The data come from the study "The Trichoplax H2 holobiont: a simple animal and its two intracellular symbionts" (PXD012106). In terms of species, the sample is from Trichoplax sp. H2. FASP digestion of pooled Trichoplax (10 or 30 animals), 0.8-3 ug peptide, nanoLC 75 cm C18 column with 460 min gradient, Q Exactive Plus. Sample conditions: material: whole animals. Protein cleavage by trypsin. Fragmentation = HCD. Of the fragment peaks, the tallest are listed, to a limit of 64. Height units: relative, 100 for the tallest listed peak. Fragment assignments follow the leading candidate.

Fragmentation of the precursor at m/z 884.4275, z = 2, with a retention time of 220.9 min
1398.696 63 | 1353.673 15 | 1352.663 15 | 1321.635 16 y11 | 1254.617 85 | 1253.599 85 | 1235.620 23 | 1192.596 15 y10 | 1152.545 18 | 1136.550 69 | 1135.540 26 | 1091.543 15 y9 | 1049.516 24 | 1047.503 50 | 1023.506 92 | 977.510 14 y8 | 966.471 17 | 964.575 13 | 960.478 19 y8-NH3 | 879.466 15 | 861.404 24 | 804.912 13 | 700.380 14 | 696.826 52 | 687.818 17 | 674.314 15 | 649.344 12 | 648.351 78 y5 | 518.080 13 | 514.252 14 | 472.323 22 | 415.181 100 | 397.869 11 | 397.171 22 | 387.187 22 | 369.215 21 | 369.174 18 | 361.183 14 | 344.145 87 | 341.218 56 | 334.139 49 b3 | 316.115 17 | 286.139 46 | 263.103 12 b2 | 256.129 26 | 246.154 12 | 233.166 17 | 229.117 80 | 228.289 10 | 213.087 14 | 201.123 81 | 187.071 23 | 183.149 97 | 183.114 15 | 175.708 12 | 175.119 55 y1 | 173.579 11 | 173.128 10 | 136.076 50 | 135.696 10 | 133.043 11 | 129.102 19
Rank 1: FDAIETNTEVPFQTR 90%
Molecular formula: C78H118N20O27
Precursor mass error: -4.0 ppm
Share of listed intensity explained: 14%
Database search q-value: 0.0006
Protein match: Presequence protease, mitochondrial (TRIADDRAFT_25744, B3RYN5)
Order not fixed by the main ion series: F1-D2, T8-V10, P11-T14